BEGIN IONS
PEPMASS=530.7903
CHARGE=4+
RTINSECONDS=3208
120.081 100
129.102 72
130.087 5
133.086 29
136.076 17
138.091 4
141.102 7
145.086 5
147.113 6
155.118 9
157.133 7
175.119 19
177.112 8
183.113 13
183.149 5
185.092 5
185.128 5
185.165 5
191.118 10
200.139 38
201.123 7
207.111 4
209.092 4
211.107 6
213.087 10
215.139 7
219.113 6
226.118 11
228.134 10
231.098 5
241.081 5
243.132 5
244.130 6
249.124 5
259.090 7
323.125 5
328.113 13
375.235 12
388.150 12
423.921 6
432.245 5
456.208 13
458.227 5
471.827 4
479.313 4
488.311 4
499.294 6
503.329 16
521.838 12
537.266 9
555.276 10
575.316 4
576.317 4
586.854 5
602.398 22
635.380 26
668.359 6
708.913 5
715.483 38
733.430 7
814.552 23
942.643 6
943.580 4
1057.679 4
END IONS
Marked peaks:
120.081 imm. F
175.119 y1
183.113 internal-TV-H2O
185.092 internal-PD-CO
191.118 internal-FA-CO
200.139 a2
201.123 internal-TV
211.107 b2-NH3
213.087 internal-PD
215.139 internal-LE-CO
219.113 internal-FA
228.134 b2
243.132 internal-LE
244.130 internal-DK
328.113 internal-PDD
375.235 y3
423.921 y11³⁺
456.208 internal-PDDK
458.227 internal-DDKV
471.827 y8²⁺
503.329 y4
555.276 internal-PDDKV
586.854 y10²⁺
602.398 y5
635.380 y11²⁺
668.359 internal-PDDKVI
708.913 y12²⁺
715.483 y6
814.552 y7
942.643 y8
1057.679 y9
Top candidate: NLEEFAFPDDKVIVKTVR (99%)
Modified residues: none
Formula: C97H154N24O29
Calculated mass: 2119.1314 Da
Backbone bonds with an ion: 12 of 17
Order taken from the database: N1-L2, E3-A6, T16-V17

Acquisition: Protease: trypsin. Precursors were fragmented using HCD; instrument: Q Exactive.